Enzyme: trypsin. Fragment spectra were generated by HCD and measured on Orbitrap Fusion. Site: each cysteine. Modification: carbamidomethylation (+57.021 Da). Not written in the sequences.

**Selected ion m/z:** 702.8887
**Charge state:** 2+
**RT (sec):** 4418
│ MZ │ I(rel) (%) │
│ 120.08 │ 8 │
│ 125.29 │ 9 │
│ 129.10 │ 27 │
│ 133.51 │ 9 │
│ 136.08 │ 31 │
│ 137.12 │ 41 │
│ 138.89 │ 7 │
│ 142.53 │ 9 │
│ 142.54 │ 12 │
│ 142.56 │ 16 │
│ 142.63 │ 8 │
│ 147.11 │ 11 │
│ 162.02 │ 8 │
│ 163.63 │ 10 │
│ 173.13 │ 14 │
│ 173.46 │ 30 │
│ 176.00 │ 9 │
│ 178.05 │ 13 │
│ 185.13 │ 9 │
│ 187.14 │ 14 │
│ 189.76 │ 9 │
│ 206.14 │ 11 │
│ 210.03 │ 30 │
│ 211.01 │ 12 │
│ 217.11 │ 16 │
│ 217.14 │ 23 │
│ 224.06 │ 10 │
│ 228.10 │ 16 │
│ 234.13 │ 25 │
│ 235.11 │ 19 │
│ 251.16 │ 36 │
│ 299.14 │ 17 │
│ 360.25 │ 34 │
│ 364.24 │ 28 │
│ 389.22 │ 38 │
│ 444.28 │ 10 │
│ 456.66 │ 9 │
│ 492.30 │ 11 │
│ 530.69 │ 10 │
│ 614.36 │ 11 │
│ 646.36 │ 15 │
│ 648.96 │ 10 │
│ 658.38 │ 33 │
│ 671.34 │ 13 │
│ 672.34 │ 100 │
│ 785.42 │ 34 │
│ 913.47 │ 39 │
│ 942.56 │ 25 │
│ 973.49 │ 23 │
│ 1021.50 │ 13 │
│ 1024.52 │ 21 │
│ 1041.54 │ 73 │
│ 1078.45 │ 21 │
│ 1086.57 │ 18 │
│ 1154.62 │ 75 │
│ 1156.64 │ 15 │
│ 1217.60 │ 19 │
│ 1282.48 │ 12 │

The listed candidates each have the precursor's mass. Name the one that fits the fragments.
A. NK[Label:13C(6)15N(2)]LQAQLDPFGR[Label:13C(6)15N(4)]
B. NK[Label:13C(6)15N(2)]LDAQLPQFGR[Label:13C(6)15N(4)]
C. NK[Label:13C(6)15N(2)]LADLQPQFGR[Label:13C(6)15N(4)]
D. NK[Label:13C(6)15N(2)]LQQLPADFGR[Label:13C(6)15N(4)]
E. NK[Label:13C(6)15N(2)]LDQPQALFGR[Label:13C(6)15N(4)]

D
Counting the matched b and y ions gives 8 for A, 6 for B, 6 for C, 10 for D and 6 for E.

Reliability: firm
Ion assignments:
y6: 672.34
y10: 1154.62
y9: 1041.54
y8: 913.47
y3: 389.22
b2: 251.16
y7: 785.42
b3: 364.24
b2-NH3: 234.13
y9-NH3: 1024.52
b4: 492.30
y1: 185.13
F immonium: 120.08